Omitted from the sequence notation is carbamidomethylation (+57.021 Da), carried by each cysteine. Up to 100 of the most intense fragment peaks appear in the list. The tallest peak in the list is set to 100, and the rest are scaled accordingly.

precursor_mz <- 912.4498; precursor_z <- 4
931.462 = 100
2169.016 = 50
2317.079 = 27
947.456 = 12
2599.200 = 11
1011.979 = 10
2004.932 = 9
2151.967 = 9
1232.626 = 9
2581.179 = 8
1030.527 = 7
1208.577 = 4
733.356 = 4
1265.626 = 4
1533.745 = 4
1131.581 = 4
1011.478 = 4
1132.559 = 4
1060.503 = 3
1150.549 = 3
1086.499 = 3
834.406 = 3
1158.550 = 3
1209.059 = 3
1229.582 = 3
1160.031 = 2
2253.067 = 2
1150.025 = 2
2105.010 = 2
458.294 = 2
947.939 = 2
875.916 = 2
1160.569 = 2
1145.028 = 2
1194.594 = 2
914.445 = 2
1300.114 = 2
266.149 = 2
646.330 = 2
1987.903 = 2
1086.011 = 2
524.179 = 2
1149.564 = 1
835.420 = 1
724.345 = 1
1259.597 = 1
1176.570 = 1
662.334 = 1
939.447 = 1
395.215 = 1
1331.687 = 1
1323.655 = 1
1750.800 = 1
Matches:
1. HTRPGLLSM(+15.99)ANAGPNTN(+0.98)GSQFFVTTVPTSWLDGR	60%
2. HTRPGLLSM(+15.99)AN(+0.98)AGPNTNGSQFFVTTVPTSWLDGR	10%
3. HTRPGLLSM(+15.99)ANAGPN(+0.98)TNGSQFFVTTVPTSWLDGR	5%
4. anything else	25%
Too few site-determining ions to place the modification firmly.
Matched peaks for the leading candidate: 395.215: b3, 646.330: y5, 733.356: y6, 834.406: y7, 914.445: y8-NH3, 931.462: y8, 947.456: b19^2, 1011.478: b20^2, 1030.527: y9, 1131.581: y10, 1150.025: b22-NH3^2, 1158.550: b22^2, 1194.594: b11, 1232.626: y11, 1265.626: b12, 1300.114: b25-H2O^2, 1331.687: y12, 1533.745: b15, 2004.932: b20-NH3, 2105.010: b21-CH4SO, 2151.967: b21-NH3, 2169.016: b21, 2599.200: b25-H2O

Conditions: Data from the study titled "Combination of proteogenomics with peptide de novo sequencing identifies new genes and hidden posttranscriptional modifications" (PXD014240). organism=Sordaria macrospora. Peptides were produced with trypsin as the protease.